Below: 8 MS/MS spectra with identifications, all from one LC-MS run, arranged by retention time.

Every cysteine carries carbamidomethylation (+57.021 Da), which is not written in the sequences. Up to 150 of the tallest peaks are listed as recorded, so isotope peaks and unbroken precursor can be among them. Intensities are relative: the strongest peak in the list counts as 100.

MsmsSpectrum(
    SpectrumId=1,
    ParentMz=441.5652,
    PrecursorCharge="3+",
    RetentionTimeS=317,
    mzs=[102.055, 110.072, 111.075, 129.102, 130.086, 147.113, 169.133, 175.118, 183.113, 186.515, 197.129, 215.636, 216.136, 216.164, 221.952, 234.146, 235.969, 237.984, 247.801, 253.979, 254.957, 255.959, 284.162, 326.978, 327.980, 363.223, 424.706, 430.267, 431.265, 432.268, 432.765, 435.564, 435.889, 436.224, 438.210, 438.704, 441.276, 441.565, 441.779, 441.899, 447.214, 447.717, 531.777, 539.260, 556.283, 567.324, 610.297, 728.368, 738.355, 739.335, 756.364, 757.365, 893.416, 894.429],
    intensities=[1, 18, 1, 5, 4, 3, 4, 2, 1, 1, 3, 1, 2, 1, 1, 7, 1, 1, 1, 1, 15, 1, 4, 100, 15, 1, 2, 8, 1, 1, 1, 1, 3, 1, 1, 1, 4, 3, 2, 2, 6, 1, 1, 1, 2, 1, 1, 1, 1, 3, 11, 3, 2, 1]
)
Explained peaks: 110.07 -> H immonium; 756.36 -> b7; 430.27 -> y4; 234.15 -> y2; 447.21 -> b8++; 129.10 -> y1-H2O; 284.16 -> y5++; 130.09 -> y1-NH3; 441.57 -> p+++; 757.37 -> b7 13C; 739.34 -> b7-NH3; 435.89 -> p-NH3+++; 147.11 -> y1; 441.90 -> p+++ 13C; 556.28 -> b5; 893.42 -> b8; 216.14 -> y2-H2O; 438.70 -> b8-NH3++; 728.37 -> a7; 438.21 -> b8-H2O++; 447.72 -> b8++ 13C; 215.64 -> y4++; 539.26 -> b5-NH3; 436.22 -> p-NH3+++ 13C; 111.08 -> H immonium 13C; 435.56 -> p-H2O+++; 102.06 -> E immonium; 567.32 -> y5; 738.36 -> b7-H2O; 610.30 -> b6-NH3
Sequence: QVRGDAEHPVSK [90%]
Bond coverage: 5 of 11

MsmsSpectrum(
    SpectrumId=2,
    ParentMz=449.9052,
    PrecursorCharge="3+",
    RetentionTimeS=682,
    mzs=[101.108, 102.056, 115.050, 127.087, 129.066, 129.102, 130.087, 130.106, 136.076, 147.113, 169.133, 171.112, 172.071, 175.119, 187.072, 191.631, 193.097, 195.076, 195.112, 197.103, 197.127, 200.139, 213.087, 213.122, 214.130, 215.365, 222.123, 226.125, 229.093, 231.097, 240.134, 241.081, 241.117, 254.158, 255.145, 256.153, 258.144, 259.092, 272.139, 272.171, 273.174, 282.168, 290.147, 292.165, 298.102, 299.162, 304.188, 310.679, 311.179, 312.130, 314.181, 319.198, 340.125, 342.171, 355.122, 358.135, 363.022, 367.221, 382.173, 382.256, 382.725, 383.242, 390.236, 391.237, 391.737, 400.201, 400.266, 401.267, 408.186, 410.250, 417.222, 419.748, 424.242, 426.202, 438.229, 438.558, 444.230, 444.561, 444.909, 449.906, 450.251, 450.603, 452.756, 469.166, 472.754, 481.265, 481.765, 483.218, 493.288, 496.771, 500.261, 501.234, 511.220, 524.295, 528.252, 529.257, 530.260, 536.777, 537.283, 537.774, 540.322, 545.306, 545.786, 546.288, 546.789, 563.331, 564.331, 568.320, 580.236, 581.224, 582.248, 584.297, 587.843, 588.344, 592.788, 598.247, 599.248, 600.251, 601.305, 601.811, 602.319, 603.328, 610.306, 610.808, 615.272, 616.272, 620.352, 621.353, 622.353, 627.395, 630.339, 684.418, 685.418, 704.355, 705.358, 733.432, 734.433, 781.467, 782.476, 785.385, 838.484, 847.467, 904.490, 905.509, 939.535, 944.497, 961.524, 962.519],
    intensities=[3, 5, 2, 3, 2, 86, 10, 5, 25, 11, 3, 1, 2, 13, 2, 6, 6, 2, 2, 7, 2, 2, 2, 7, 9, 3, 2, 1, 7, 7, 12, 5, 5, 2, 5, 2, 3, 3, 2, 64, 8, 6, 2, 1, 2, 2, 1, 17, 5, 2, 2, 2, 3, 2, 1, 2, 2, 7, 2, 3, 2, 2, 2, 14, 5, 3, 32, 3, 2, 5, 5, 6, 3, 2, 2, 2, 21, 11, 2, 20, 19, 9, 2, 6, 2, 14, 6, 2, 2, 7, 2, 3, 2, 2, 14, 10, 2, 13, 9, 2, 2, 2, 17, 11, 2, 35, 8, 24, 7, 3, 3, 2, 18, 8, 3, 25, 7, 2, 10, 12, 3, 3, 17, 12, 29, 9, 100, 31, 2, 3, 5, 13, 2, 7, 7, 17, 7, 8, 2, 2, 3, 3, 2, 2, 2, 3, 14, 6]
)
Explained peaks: 620.35 -> y5; 272.17 -> y2; 563.33 -> y4; 400.27 -> y3; 621.35 -> y5 13C; 615.27 -> b6; 598.25 -> b6-NH3; 136.08 -> Y immonium; 444.23 -> p-NH3+++; 449.91 -> p+++; 545.79 -> y10++; 310.68 -> y5++; 733.43 -> y6; 610.31 -> y11++; 481.27 -> y9++; 961.52 -> y9; 175.12 -> y1; 536.78 -> y10-H2O++; 601.81 -> y11-H2O++ 13C; 610.81 -> y11++ 13C; 240.13 -> b2-H2O; 546.29 -> y10++ 13C; 444.56 -> p-NH3+++ 13C; 601.31 -> y11-H2O++; 537.28 -> y10-H2O++ 13C; 616.27 -> b6 13C; 273.17 -> y2 13C; 564.33 -> y4 13C; 599.25 -> b6-NH3 13C; 229.09 -> internal GGN; 231.10 -> internal EE-CO; 367.22 -> y6++; 734.43 -> y6 13C; 282.17 -> y4++; 962.52 -> y9 13C; 481.77 -> y9++ 13C; 241.08 -> internal EE-H2O; 255.15 -> y2-NH3; 241.12 -> b2-NH3; 311.18 -> y5++ 13C; 102.06 -> E immonium; 259.09 -> internal EE; 401.27 -> y3 13C; 847.47 -> y7; 101.11 -> a1; 944.50 -> y9-NH3; 258.14 -> b2; 424.24 -> y7++; 501.23 -> b5; 382.26 -> y3-H2O; 904.49 -> y8; 546.79 -> y10++ 13C2; 187.07 -> internal EG; 622.35 -> y5 13C2; 785.39 -> b8; 426.20 -> b4-H2O; 172.07 -> internal GN; 358.14 -> internal EGGN; 452.76 -> y8++; 600.25 -> b6-NH3 13C2; 115.05 -> internal GG; 383.24 -> y3-NH3; 472.75 -> y9-NH3++; 483.22 -> b5-H2O; 292.17 -> internal YK; 171.11 -> internal LG
Sequence: KEEGGNLGYKPR [99%]
Bond coverage: 11 of 11
Likely also present: GRPVTGPGNRPLK, charge 3, m/z 450.26; its peaks: 147.11 -> y1; 214.13 -> b2; 410.25 -> b4; 568.32 -> b6; 627.40 -> y5; 684.42 -> y6; 781.47 -> y7; 838.48 -> y8; 939.54 -> y9

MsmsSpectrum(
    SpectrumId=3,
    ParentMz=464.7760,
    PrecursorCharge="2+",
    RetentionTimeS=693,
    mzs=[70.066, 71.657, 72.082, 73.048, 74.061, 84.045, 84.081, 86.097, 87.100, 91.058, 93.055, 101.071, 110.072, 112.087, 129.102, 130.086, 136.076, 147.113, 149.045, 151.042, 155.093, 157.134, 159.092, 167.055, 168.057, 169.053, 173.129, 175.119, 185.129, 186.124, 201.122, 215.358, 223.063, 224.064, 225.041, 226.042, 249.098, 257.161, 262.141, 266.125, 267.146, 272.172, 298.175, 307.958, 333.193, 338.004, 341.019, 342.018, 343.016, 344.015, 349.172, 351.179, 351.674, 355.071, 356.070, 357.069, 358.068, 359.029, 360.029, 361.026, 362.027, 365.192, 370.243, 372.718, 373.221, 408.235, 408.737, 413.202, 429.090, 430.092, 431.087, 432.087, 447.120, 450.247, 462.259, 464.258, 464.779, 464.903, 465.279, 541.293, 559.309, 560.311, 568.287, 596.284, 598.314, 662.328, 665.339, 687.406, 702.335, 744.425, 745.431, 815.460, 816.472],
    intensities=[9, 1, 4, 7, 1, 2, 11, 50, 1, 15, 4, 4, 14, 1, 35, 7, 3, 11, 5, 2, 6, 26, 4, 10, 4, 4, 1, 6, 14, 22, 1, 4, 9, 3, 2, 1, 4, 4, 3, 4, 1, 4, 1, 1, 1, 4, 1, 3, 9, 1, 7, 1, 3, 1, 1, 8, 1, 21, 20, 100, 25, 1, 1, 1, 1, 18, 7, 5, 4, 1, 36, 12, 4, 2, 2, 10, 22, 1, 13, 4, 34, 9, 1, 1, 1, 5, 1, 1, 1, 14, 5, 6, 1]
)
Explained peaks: 86.10 -> L/I immonium; 129.10 -> y1-H2O; 559.31 -> y5; 157.13 -> a2; 464.78 -> p++; 408.24 -> y8++; 744.43 -> y7; 185.13 -> b2; 465.28 -> p++ 13C; 84.08 -> K-NH3 immonium; 147.11 -> y1; 560.31 -> y5 13C; 70.07 -> P immonium; 408.74 -> y8++ 13C; 130.09 -> y1-NH3; 349.17 -> y3; 815.46 -> y8; 413.20 -> internal PLSD; 745.43 -> y7 13C; 257.16 -> internal AGK; 541.29 -> y5-H2O; 262.14 -> y2; 462.26 -> y4; 370.24 -> b4; 298.18 -> internal PLS; 372.72 -> y7++; 687.41 -> y6; 87.10 -> L/I immonium 13C
Sequence: LAGKPLSDK [99%]
Bond coverage: 8 of 8

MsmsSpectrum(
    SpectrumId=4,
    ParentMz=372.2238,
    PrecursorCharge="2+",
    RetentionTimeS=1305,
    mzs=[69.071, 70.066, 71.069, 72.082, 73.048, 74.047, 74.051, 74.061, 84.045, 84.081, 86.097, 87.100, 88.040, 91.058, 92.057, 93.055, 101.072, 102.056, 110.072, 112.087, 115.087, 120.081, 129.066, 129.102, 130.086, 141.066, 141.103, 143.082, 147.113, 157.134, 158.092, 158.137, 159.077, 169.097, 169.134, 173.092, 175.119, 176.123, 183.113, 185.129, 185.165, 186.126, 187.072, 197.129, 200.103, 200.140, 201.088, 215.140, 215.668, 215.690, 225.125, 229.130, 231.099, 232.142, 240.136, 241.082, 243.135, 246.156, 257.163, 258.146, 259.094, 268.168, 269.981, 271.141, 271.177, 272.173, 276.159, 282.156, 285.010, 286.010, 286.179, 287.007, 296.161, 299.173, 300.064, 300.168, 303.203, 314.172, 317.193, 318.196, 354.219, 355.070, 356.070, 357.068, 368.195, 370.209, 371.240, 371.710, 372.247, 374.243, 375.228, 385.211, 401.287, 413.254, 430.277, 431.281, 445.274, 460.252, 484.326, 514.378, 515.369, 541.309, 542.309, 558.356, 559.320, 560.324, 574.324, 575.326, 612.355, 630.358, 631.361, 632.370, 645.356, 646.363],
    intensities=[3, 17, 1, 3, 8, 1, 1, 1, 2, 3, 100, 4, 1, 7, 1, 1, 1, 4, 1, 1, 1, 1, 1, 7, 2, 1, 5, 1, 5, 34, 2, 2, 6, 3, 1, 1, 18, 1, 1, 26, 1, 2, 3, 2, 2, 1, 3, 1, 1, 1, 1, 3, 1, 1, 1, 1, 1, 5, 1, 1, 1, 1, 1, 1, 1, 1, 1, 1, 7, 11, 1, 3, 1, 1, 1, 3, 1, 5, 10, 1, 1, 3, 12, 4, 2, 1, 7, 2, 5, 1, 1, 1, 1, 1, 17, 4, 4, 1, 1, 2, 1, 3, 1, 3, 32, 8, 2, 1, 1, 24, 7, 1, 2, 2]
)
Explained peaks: 86.10 -> L/I immonium; 157.13 -> a2; 559.32 -> y5; 185.13 -> b2; 630.36 -> y6; 175.12 -> y1; 430.28 -> y4; 317.19 -> y3; 560.32 -> y5 13C; 631.36 -> y6 13C; 314.17 -> b3; 246.16 -> y2; 87.10 -> L/I immonium 13C; 102.06 -> E immonium; 431.28 -> y4 13C; 300.17 -> y3-NH3; 201.09 -> internal AE; 229.13 -> y2-NH3; 541.31 -> y5-H2O; 158.14 -> a2 13C; 158.09 -> y1-NH3; 84.05 -> E-H2O immonium; 173.09 -> internal AE-CO; 176.12 -> y1 13C; 542.31 -> y5-H2O 13C; 385.21 -> internal AELA; 112.09 -> R-NH3 immonium; 413.25 -> y4-NH3; 296.16 -> b3-H2O; 215.14 -> internal EL-CO; 243.14 -> internal EL; 318.20 -> y3 13C; 115.09 -> internal AA-CO; 286.18 -> a3; 143.08 -> internal AA; 225.13 -> internal EL-H2O
Sequence: IAELAAR [95%]
Bond coverage: 6 of 6

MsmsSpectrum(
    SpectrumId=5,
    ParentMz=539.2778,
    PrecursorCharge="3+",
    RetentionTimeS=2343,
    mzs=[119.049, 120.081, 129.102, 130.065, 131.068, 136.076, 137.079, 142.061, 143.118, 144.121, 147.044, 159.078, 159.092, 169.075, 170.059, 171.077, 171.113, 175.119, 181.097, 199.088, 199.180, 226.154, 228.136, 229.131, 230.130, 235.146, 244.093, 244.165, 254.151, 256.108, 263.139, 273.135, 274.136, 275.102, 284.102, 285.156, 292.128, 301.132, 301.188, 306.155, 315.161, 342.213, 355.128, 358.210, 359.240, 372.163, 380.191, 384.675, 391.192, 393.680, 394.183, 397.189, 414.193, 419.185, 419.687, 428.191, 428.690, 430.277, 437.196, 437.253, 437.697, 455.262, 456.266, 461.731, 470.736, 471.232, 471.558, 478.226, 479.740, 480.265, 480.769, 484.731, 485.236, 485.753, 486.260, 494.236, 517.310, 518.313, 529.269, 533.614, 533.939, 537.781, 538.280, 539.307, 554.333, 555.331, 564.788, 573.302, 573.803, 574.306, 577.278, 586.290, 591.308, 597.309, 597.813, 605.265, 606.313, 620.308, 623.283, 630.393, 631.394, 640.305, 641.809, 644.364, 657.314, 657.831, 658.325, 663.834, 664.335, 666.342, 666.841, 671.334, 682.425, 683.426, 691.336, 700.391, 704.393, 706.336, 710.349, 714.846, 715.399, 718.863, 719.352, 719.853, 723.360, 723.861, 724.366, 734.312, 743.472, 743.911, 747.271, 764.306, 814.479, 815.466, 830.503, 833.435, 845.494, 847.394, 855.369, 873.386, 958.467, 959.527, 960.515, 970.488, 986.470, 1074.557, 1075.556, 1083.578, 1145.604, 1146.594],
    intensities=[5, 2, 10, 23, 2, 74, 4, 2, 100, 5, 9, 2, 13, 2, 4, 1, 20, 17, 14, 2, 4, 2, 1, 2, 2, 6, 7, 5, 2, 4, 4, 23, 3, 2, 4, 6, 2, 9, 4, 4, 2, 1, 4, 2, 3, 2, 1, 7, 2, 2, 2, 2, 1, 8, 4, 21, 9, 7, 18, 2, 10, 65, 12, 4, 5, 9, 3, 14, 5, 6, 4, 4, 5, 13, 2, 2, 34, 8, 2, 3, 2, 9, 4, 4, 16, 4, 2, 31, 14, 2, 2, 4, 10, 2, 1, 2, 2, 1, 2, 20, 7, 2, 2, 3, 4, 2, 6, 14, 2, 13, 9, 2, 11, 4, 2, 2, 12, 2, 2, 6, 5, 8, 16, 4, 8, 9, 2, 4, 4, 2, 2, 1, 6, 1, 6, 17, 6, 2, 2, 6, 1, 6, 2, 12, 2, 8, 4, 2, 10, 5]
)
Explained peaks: 143.12 -> a2; 136.08 -> Y immonium; 455.26 -> y5; 573.30 -> y11++; 273.14 -> internal NW-CO; 171.11 -> b2; 554.33 -> y6; 573.80 -> y11++ 13C; 159.09 -> W immonium; 666.34 -> y12++; 456.27 -> y5 13C; 682.43 -> y7; 129.10 -> y1-H2O; 1145.60 -> y11; 666.84 -> y12++ 13C; 471.23 -> b4; 301.13 -> internal NW; 723.86 -> y13++ 13C; 723.36 -> y13++; 1074.56 -> y10; 714.85 -> y13-NH3++; 845.49 -> y8; 285.16 -> b3; 658.33 -> b12++; 480.27 -> y9++; 959.53 -> y9; 244.17 -> y2; 144.12 -> a2 13C; 555.33 -> y6 13C; 480.77 -> y9++ 13C; 1075.56 -> y10 13C; 683.43 -> y7 13C; 137.08 -> Y immonium 13C; 301.19 -> y3; 274.14 -> internal NW-CO 13C; 574.31 -> y11++ 13C2; 358.21 -> y4; 657.83 -> y12-NH3++; 724.37 -> y13++ 13C2; 254.15 -> internal VPG; 529.27 -> y10-NH3++; 564.79 -> y11-NH3++; 226.15 -> y2-H2O; 228.14 -> y5++
Sequence: GINWADNYKVPGGPK [99%]
Bond coverage: 12 of 14
Likely also present: ESFRHESILSALAR, charge 3, m/z 539.29; its peaks: 175.12 -> y1; 359.24 -> y3; 430.28 -> y4; 517.31 -> y5; 630.39 -> y6; 657.31 -> b5; 743.47 -> y7; 873.39 -> b7; 986.47 -> b8

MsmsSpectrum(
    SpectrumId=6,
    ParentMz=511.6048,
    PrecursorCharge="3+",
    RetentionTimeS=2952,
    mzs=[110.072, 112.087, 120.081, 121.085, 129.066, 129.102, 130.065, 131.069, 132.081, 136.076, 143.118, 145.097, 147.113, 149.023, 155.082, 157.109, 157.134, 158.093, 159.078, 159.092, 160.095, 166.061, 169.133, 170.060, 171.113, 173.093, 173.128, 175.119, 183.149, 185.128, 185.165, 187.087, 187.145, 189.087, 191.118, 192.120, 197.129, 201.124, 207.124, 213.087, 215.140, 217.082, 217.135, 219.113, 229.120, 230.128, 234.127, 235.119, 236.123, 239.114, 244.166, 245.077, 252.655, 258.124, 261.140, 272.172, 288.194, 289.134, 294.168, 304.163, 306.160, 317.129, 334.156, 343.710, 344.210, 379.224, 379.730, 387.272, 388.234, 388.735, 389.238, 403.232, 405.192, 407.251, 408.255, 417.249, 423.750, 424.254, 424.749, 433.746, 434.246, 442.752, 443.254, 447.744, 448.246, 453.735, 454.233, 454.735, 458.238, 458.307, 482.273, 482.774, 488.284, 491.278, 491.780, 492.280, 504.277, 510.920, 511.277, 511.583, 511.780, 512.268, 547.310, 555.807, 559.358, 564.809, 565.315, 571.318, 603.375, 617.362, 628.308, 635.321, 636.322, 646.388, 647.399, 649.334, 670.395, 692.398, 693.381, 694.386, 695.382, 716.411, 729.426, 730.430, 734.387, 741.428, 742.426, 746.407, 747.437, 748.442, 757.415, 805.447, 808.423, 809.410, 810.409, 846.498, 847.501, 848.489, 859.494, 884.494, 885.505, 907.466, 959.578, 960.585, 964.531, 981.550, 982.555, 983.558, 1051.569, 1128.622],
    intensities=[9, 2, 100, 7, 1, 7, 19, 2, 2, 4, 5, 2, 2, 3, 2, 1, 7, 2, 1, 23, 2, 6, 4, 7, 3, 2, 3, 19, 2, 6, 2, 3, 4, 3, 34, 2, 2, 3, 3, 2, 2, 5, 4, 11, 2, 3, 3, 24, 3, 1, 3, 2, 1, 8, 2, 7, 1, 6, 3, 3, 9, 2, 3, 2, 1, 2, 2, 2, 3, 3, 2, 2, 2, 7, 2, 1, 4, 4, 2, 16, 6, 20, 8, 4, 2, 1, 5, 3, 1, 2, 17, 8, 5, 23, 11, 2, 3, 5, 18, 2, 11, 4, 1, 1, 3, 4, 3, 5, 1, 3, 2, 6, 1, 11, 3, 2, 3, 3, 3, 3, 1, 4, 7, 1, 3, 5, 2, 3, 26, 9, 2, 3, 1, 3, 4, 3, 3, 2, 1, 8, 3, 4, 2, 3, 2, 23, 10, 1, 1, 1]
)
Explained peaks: 120.08 -> F immonium; 191.12 -> a2; 747.44 -> y7; 235.12 -> internal PH; 981.55 -> y9; 159.09 -> W immonium; 491.28 -> y9++; 442.75 -> y8++; 175.12 -> y1; 482.27 -> y9-H2O++; 433.75 -> y8-H2O++; 646.39 -> y6; 219.11 -> b2; 491.78 -> y9++ 13C; 982.56 -> y9 13C; 110.07 -> H immonium; 748.44 -> y7 13C; 306.16 -> internal WF-CO; 443.25 -> y8++ 13C; 258.12 -> internal AW; 884.49 -> y8; 482.77 -> y9-H2O++ 13C; 121.09 -> F immonium 13C; 157.13 -> internal AL-CO; 729.43 -> y7-H2O; 434.25 -> y8-H2O++ 13C; 185.13 -> internal AL; 564.81 -> y10++; 559.36 -> y5; 207.12 -> internal PH-CO; 189.09 -> internal TS; 230.13 -> internal AW-CO; 236.12 -> internal PH 13C; 565.32 -> y10++ 13C; 885.51 -> y8 13C; 334.16 -> internal WF; 112.09 -> R-NH3 immonium; 649.33 -> y11-NH3++; 458.31 -> y4; 173.09 -> internal TA; 145.10 -> internal TA-CO; 192.12 -> a2 13C; 492.28 -> y9++ 13C2; 158.09 -> y1-NH3; 160.10 -> W immonium 13C; 155.08 -> internal TA-H2O; 405.19 -> b3; 387.27 -> y3; 964.53 -> y9-NH3; 1128.62 -> y10; 239.11 -> internal HT; 157.11 -> y1-H2O; 555.81 -> y10-H2O++; 983.56 -> y9 13C2; 730.43 -> y7-H2O 13C
Sequence: FAWFPHTSTALVR [99%]
Bond coverage: 10 of 12

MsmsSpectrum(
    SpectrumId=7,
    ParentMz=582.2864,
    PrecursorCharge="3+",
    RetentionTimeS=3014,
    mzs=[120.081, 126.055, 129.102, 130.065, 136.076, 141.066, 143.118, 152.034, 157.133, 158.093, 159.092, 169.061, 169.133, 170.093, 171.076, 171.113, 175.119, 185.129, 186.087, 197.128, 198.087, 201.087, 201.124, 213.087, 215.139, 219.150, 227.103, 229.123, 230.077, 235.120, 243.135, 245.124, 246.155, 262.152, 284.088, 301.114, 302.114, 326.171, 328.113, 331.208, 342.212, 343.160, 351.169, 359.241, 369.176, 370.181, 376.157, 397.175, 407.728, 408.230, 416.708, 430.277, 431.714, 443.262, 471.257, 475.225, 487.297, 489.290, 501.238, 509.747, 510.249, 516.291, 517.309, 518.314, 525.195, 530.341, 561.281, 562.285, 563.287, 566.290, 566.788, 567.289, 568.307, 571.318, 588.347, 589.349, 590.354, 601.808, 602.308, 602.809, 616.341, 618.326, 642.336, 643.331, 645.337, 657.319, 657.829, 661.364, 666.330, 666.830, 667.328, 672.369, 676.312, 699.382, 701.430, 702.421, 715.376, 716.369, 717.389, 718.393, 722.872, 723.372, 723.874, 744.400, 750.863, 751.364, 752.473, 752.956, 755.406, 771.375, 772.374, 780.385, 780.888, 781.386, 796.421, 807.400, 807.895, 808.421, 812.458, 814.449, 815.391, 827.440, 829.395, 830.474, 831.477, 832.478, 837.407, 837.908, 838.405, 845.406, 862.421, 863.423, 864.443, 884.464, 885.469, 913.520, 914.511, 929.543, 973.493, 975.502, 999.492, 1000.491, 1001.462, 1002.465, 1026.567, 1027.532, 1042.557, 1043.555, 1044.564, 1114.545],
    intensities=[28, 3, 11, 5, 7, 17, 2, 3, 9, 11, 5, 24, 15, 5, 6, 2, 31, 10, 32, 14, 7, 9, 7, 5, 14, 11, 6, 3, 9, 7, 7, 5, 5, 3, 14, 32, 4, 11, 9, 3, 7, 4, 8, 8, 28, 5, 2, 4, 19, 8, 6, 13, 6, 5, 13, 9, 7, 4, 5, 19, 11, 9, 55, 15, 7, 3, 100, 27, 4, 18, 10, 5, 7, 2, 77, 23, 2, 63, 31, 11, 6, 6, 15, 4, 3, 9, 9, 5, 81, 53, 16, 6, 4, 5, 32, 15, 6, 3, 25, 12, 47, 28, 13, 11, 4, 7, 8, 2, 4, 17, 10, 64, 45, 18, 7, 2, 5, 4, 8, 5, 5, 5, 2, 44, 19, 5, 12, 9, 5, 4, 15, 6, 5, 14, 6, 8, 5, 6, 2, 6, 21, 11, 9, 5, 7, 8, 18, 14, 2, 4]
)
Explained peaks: 561.28 -> y5; 666.33 -> y11++; 780.39 -> y13++; 601.81 -> y10++; 666.83 -> y11++ 13C; 722.87 -> y12++; 780.89 -> y13++ 13C; 186.09 -> b2; 301.11 -> b3; 602.31 -> y10++ 13C; 175.12 -> y1; 723.37 -> y12++ 13C; 562.29 -> y5 13C; 169.06 -> b2-NH3; 509.75 -> y8++; 566.29 -> y9++; 781.39 -> y13++ 13C2; 771.38 -> y13-H2O++; 667.33 -> y11++ 13C2; 215.14 -> internal LE-CO; 284.09 -> b3-NH3; 723.87 -> y12++ 13C2; 837.41 -> y14++; 510.25 -> y8++ 13C; 158.09 -> a2; 602.81 -> y10++ 13C2; 566.79 -> y9++ 13C; 185.13 -> internal AL; 657.32 -> y11-H2O++; 837.91 -> y14++ 13C; 230.08 -> internal ND; 1001.46 -> y8-NH3; 201.09 -> internal EA; 157.13 -> internal AL-CO; 243.14 -> internal LE; 416.71 -> y7++; 501.24 -> y8-NH3++; 213.09 -> internal DP; 567.29 -> y9++ 13C2; 815.39 -> y7-NH3; 159.09 -> W immonium; 245.12 -> y2-NH3; 1002.47 -> y8-NH3 13C; 838.41 -> y14++ 13C2; 397.18 -> b4-NH3; 563.29 -> y5 13C2; 676.31 -> y6; 1114.55 -> y9-NH3; 343.16 -> internal NDL; 302.11 -> b3 13C; 262.15 -> y2
Sequence: ANDLEALWRDPAMSR [99%]
Bond coverage: 12 of 14
Likely also present: VFKGGVEPVEIASALAR, charge 3, m/z 581.66; its peaks: 246.16 -> y2; 359.24 -> y3; 430.28 -> y4; 517.31 -> y5; 588.35 -> b6; 701.43 -> y7; 717.39 -> b7; 814.45 -> b8; 830.47 -> y8; 913.52 -> b9; 929.54 -> y9; 1042.56 -> b10

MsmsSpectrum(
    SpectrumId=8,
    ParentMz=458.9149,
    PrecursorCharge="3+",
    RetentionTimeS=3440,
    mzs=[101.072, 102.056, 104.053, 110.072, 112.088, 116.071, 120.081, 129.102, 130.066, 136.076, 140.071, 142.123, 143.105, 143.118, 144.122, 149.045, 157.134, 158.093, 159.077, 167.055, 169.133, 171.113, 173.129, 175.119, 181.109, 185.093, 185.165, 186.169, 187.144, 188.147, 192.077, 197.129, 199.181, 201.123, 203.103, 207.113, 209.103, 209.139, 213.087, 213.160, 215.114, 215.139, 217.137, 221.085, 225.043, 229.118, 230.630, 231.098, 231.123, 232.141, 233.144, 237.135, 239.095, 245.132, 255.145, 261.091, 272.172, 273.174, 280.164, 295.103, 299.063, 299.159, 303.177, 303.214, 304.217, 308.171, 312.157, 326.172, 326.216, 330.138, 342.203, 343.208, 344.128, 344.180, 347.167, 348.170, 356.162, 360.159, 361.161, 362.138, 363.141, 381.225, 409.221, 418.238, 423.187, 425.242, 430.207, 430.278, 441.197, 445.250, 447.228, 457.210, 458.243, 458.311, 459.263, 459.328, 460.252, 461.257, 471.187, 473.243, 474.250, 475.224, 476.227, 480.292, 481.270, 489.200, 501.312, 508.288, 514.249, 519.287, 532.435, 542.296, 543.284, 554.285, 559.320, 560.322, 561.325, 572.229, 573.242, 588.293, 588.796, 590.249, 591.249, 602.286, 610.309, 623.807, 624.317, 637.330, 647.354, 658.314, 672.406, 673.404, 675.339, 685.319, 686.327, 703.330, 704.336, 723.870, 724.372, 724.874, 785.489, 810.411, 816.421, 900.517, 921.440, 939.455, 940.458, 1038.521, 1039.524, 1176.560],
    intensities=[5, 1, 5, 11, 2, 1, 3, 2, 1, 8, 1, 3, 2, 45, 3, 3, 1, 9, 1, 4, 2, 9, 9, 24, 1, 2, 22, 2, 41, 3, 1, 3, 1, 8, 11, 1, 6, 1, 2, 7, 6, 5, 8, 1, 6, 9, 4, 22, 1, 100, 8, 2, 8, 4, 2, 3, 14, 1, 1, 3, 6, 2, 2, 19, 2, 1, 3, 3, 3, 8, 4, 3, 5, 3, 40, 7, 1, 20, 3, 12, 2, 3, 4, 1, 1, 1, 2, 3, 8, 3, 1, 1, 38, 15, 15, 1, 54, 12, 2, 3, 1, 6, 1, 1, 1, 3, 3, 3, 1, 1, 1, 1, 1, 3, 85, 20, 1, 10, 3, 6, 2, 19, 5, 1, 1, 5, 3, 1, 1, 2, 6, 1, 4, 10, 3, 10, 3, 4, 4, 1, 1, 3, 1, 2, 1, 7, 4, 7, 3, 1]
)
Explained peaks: 232.14 -> y2; 559.32 -> y5; 347.17 -> y3; 175.12 -> y1; 185.17 -> internal IV-CO; 231.10 -> b2; 560.32 -> y5 13C; 360.16 -> internal MLD; 590.25 -> b5; 362.14 -> b3; 203.10 -> a2; 685.32 -> b6-H2O; 703.33 -> b6; 158.09 -> y1-NH3; 229.12 -> internal LD; 233.14 -> y2 13C; 330.14 -> y3-NH3; 201.12 -> internal LD-CO; 217.14 -> internal ML-CO; 348.17 -> y3 13C; 213.16 -> internal IV; 672.41 -> y6; 475.22 -> b4; 215.11 -> y2-NH3; 104.05 -> M immonium; 591.25 -> b5 13C; 344.13 -> b3-H2O; 342.20 -> internal LDL; 675.34 -> a6; 230.63 -> y4++; 245.13 -> internal ML; 473.24 -> internal MLDL; 686.33 -> b6-H2O 13C; 261.09 -> internal EM; 489.20 -> internal EMLD; 704.34 -> b6 13C; 361.16 -> internal MLD 13C; 112.09 -> R-NH3 immonium; 900.52 -> y8; 363.14 -> b3 13C; 186.17 -> internal IV-CO 13C; 213.09 -> b2-H2O; 457.21 -> b4-H2O; 280.16 -> y5++; 447.23 -> a4; 474.25 -> internal MLDL 13C; 102.06 -> E immonium; 542.30 -> y5-NH3; 673.40 -> y6 13C; 785.49 -> y7; 816.42 -> b7; 561.33 -> y5 13C2; 476.23 -> b4 13C
Sequence: TEMLDLIVIDGR [99%]
Bond coverage: 10 of 11

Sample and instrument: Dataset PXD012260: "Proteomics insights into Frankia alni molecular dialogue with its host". Organism(s): Frankia alni ACN14a. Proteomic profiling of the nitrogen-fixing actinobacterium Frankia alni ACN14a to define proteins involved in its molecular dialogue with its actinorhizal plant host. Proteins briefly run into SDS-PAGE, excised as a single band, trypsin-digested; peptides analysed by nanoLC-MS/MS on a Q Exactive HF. Sample conditions: strain: ACN14a. Digested with trypsin.